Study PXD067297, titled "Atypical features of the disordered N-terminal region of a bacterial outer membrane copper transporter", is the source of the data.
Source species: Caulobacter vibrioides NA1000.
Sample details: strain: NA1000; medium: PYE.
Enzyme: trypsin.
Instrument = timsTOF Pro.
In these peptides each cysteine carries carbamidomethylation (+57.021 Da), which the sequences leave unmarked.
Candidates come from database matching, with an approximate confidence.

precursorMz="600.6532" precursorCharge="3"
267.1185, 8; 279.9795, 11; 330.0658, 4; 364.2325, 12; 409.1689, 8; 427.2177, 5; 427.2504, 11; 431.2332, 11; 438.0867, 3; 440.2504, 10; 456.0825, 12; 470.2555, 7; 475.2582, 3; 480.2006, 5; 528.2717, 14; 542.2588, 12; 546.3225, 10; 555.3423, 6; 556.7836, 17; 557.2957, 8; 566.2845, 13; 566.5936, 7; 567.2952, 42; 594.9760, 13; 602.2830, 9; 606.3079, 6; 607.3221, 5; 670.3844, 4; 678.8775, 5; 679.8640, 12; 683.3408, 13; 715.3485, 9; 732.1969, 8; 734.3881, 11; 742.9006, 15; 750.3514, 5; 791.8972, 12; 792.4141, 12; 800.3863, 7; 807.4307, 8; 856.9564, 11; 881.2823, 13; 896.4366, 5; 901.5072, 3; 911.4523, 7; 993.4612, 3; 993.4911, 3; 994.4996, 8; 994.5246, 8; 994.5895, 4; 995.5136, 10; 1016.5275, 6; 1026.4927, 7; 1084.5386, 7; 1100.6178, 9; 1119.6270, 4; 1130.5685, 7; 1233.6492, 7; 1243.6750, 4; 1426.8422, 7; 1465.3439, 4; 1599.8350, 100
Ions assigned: 470.2555 (y4), 567.2952 (y5 +P), 1130.5685 (y10), 1243.6750 (y11 +L), 678.8775 (y12²⁺ +L), 742.9006 (y13²⁺ +Q), 1599.8350 (y14 +D), 856.9564 (y15²⁺ +L), 557.2957 (b5), 670.3844 (b6 +L), 807.4307 (b7 +H), 1233.6492 (b11), 556.7836 (y10-H2O²⁺), 734.3881 (y13-NH3²⁺), 791.8972 (y14-NH3²⁺), 1100.6178 (b10-H2O), 594.9760 (precursor-NH3³⁺), 364.2325 (int(LLH)), 427.2177 (int(PTID))
Plausible peptides:
- SLDQLLHPTIDPSAHR (confidence 99%)
PTMs: none | Formula: C78H126N24O25 | Calculated mass: 1798.9326 Da | Precursor mass error: +2.9 ppm | Explained intensity: 47% | Cleavages seen: 9 of 15 | Source protein: Pyruvate, phosphate dikinase (CCNA_01538, A0A0H3C7L8) | Location: 394-409